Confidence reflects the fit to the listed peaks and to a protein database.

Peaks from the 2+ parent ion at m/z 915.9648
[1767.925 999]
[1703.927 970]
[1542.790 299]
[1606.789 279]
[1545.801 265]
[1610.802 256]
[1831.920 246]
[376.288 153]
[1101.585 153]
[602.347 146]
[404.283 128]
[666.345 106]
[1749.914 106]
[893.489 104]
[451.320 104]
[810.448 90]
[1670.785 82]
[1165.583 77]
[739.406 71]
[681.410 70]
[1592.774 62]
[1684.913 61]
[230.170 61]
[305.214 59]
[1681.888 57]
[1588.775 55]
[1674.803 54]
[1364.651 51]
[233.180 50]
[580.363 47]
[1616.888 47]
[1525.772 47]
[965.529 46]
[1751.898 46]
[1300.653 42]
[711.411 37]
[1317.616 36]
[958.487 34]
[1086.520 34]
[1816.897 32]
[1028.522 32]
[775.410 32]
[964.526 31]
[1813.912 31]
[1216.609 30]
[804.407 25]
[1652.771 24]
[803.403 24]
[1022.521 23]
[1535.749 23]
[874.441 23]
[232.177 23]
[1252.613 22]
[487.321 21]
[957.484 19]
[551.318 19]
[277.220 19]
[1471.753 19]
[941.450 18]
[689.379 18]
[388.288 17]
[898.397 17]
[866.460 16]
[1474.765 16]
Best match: (+304.21)-VM(+15.99)DHAM(+15.99)ETEK(+304.21)
Certainty: good, 90%
Modifications: a TMTpro tag on the N-terminus, oxidation on M2, oxidation on M6 and a TMTpro tag on K10
Formula: C64[13C]14H129N15[15N]4O26S2
Mass error: +0.1 ppm
Explained intensity: 25%
Cleavages seen: 9 of 9
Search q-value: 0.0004
Protein: Spectrin beta chain, erythrocytic-like (LOC103067093, A0A9F2WA83)
Residues: 14-23
Residues whose order the peaks leave open: none
Matched peaks:
305.214	whole tag
376.288	a1
404.283	b1
451.320	y1
487.321	b2-CH4SO
551.318	b2
580.363	y2
602.347	b3-CH4SO
666.345	b3
681.410	y3
739.406	b4-CH4SO
775.410	a4
803.403	b4
810.448	y4
874.441	b5
893.489	y5-CH4SO
957.484	y5
964.526	y6-CH4SO
1028.522	y6
1086.520	b7-CH4SO
1101.585	y7-CH4SO
1165.583	y7
1216.609	y8-CH4SO

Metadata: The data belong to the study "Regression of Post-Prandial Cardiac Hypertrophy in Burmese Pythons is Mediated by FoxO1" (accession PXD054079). Sample species: Python bivittatus. The enzyme used for digestion was trypsin. Spectra were acquired on Q Exactive HF-X. The peak lists were processed by MaxQuant, which moves fragments of known charge to their 1+ m/z.